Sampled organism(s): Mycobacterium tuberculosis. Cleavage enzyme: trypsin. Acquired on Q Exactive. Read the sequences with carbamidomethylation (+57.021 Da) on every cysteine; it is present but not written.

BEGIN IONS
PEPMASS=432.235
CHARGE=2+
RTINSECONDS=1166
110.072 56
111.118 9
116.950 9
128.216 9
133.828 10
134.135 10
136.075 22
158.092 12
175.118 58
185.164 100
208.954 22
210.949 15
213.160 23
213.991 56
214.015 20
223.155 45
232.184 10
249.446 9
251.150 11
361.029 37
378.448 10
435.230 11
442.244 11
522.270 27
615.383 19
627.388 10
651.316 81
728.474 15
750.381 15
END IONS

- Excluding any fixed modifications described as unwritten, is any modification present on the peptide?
  None.

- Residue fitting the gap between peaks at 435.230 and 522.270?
  The gap is 87.040, which matches serine (S), residue mass 87.032.

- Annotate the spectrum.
  y1 = 175.118 | y3 = 435.230 | y4 = 522.270 | y5 = 651.316 | y6 = 750.381 | b2 = 213.160 | y1-NH3 = 158.092 | a2 = 185.164 | imm. Y = 136.075

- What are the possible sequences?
  LVESPYR, probability 99%

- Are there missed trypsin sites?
  Zero missed sites.